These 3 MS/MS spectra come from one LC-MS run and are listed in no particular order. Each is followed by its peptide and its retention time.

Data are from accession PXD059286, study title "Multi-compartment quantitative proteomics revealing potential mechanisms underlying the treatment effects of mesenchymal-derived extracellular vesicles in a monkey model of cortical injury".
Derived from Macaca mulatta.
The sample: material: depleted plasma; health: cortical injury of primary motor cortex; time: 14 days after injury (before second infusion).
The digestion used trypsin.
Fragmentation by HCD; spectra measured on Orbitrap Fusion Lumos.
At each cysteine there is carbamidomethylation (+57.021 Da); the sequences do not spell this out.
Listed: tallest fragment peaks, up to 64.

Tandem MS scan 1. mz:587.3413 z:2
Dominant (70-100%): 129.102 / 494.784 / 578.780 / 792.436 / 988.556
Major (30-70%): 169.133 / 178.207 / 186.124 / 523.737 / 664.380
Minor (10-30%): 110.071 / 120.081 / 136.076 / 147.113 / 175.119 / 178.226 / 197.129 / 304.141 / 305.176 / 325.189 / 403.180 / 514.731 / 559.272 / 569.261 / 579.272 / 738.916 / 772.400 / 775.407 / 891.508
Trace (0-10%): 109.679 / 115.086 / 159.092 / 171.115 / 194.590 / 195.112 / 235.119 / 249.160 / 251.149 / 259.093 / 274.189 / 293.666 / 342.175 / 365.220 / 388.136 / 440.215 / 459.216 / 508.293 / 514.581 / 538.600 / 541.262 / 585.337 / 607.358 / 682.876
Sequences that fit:
#1 GKPVQGVAYVR [0.99]
Ion assignments:
mz,ion
136.076,Y immonium
169.133,PV-CO internal
171.115,VA internal
175.119,y1
186.124,b2
197.129,PV internal
274.189,y2
325.189,b7-NH3²⁺
365.220,b4-NH3
494.784,y9²⁺
508.293,y4
607.358,y5
664.380,y6
775.407,y7-NH3
792.436,y7
891.508,y8
988.556,y9
Elution time: 55.8 minutes

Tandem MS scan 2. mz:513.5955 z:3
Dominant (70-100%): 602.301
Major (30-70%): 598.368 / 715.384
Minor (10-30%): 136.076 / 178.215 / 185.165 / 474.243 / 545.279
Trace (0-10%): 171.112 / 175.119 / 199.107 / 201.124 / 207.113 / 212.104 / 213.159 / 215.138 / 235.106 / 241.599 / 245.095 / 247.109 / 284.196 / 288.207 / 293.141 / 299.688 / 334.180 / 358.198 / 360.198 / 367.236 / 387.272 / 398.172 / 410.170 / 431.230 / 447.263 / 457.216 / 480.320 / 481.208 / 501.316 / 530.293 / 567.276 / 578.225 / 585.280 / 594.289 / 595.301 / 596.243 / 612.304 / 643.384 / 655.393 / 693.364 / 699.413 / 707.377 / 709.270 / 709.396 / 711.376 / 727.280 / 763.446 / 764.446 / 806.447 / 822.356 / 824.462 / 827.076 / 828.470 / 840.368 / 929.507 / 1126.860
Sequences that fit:
#1 TPM(ox)YSMITPNVLR [0.90]
Ion assignments:
mz,ion
136.076,Y immonium
171.112,a2
175.119,y1
199.107,b2
288.207,y2
299.688,y5²⁺
387.272,y3
501.316,y4
578.225,b5-H2O
596.243,b5
598.368,y5
699.413,y6
709.270,b6-H2O
727.280,b6
822.356,b7-H2O
840.368,b7
Elution time: 93.1 minutes

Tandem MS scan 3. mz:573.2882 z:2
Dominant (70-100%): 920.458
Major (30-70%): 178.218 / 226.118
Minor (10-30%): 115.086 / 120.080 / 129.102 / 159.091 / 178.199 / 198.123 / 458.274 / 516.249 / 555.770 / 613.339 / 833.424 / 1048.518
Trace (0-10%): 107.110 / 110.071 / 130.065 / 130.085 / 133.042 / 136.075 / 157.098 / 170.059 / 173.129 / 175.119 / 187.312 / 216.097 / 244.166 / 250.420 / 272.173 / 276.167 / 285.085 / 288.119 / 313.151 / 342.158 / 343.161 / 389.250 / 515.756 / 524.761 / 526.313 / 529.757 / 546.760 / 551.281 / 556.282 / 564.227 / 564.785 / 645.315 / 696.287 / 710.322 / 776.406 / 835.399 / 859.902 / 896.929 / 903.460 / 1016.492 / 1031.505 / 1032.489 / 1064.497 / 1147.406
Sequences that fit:
#1 PQSGYSHLTR [0.99]
Ion assignments:
mz,ion
110.071,H immonium
136.075,Y immonium
175.119,y1
198.123,a2
216.097,QS internal
226.118,b2
276.167,y2
313.151,b3
389.250,y3
515.756,y9-H2O²⁺
516.249,y9-NH3²⁺
524.761,y9²⁺
526.313,y4
613.339,y5
776.406,y6
833.424,y7
920.458,y8
1048.518,y9
Elution time: 77.3 minutes